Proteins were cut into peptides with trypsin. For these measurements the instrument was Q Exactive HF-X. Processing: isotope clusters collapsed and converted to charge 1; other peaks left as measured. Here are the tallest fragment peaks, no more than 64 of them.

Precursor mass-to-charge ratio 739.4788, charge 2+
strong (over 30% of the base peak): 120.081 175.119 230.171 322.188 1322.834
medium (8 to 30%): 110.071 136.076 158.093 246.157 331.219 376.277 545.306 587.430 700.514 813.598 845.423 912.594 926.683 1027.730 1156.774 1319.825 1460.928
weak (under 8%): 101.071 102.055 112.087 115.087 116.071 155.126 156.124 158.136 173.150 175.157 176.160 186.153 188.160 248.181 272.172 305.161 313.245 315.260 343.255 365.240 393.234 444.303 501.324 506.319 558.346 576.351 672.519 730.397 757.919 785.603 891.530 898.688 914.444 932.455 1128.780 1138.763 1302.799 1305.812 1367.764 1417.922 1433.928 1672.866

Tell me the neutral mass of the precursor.
1476.943 Da = 2 × (m/z − 1.00728).

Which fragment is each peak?
m/z 175.119: y1+ +R
m/z 322.188: y2+ +F
m/z 891.530: y7+
m/z 587.430: b1+ +[TMT6plex]-K[TMT6plex]
m/z 700.514: b2+ +L
m/z 813.598: b3+ +L
m/z 926.683: b4+ +L
m/z 1027.730: b5+ +T
m/z 1156.774: b6+ +E
m/z 158.093: y1-NH3+
m/z 305.161: y2-NH3+
m/z 1138.763: b6-H2O+
m/z 672.519: a2+
m/z 785.603: a3+
m/z 898.688: a4+
m/z 1128.780: a6+
m/z 102.055: imm E
m/z 112.087: imm R-NH3
m/z 120.081: imm F
m/z 230.171: intact tag

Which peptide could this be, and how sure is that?
[TMT6plex]-K[TMT6plex]LLLTEFR, 0.99

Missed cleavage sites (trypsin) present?
1 found, after K1.

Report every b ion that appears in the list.
b1, b2, b3, b4, b5 and b6.

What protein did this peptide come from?
Nibrin (NBN, O60934), residues 653 to 660.